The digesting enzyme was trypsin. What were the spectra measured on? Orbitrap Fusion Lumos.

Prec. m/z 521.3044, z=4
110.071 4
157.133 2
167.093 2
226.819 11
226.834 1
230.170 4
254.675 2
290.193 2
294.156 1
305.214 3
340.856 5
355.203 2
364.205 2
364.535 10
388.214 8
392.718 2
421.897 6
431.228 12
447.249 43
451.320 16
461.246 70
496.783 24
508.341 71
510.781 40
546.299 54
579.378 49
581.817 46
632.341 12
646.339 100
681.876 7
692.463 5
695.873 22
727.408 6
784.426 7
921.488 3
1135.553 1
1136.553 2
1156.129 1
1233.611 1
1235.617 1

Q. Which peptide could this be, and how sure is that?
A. [TMTpro]-GVHEGHVAAEVIAGK[TMTpro] [very strong, 99%]

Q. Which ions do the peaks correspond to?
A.
646.34,b10++
508.34,y2
461.25,b6++
546.30,b8++
579.38,y3
581.82,b9++
510.78,b7++
695.87,b11++
451.32,y1
431.23,b10+++
364.54,b8+++
388.21,b9+++
784.43,b5
727.41,b4
340.86,b7+++
692.46,y4
110.07,H immonium
305.21,intact tag
921.49,b6
392.72,b5++
254.68,y2++
364.21,b4++
290.19,y3++
355.20,b4-H2O++
294.16,GHV internal

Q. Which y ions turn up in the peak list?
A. y1, y2, y3 and y4.

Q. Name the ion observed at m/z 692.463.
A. That's y4 at m/z 692.463, in other words the last 4 residues (IAGK), charge 1+.

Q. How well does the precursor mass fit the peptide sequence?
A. We calculate m/z 521.3042, so the error is +0.3 ppm.